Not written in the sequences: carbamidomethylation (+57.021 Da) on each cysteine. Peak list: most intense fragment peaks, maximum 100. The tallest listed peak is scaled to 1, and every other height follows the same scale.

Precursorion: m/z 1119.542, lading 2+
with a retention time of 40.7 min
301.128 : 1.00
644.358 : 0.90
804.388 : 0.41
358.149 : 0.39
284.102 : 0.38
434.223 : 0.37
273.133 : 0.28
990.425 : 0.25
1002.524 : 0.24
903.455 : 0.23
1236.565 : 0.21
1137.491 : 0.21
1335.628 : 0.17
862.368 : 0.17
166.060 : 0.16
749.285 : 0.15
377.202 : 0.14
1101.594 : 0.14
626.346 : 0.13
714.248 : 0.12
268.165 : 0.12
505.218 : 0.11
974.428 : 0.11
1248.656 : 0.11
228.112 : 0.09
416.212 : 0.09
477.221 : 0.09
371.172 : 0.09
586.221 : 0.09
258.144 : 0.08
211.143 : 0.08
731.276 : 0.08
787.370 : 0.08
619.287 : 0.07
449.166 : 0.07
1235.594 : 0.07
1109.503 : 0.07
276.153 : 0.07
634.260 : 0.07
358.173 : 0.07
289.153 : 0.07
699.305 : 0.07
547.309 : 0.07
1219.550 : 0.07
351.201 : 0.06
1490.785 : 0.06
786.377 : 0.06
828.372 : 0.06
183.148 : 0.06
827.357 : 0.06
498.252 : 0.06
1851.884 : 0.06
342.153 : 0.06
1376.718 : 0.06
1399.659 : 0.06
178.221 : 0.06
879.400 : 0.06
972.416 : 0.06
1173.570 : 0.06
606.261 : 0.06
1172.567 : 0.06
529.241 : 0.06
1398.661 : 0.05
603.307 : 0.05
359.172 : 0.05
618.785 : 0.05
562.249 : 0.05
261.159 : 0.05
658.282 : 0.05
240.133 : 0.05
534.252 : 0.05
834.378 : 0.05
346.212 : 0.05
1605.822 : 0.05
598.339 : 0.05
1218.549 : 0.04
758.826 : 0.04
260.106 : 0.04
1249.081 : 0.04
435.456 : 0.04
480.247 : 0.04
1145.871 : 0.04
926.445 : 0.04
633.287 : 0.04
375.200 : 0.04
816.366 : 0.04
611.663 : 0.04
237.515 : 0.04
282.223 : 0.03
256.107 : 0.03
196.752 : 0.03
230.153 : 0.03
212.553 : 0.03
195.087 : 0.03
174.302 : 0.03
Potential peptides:
  YHGFEDLQFVVVCPLGTEK, firm
PTMs: only the fixed ones | Formula: C103H152N24O30S | Matched intensity: 71% | Bonds covered: 16 of 18 | From protein: Uncharacterized protein (Fjoh_1662, A5FJB9) | Protein's organism: Flavobacterium johnsoniae | Measured neutral mass: 2237.069 Da | Order not shown by the fragments: Y1-H2, E18-K19
Peak assignments: 183.148 internal PL-CO; 195.087 internal HG; 211.143 internal PL; 258.144 y2-H2O; 260.106 internal VC; 268.165 internal PLG; 273.133 a2; 276.153 y2; 301.128 b2; 342.153 internal HGF; 346.212 internal FVV; 358.149 b3; 359.172 internal VVC; 371.172 internal CPL; 375.200 internal QFV; 377.202 y3; 416.212 y4-H2O; 434.223 y4; 449.166 internal GFED; 477.221 a4; 498.252 internal PLGTE; 505.218 b4; 547.309 y5; 606.261 a5; 618.785 b10++; 619.287 b10++ M+1; 626.346 y6-H2O; 634.260 b5; 644.358 y6; 731.276 b6-H2O; 749.285 b6; 786.377 y7-H2O; 804.388 y7; 834.378 a7; 862.368 b7; 903.455 y8; 972.416 b8-H2O; 990.425 b8; 1002.524 y9; 1101.594 y10; 1109.503 a9; 1137.491 b9; 1218.549 b10-H2O; 1219.550 b10-H2O M+1; 1236.565 b10; 1248.656 y11; 1335.628 b11; 1376.718 y12

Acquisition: This sample is of Flavobacterium johnsoniae UW101 origin. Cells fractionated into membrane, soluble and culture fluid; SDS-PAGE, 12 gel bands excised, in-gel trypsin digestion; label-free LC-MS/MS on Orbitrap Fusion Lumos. Cleavage enzyme: trypsin. Instrument | Orbitrap Fusion Lumos.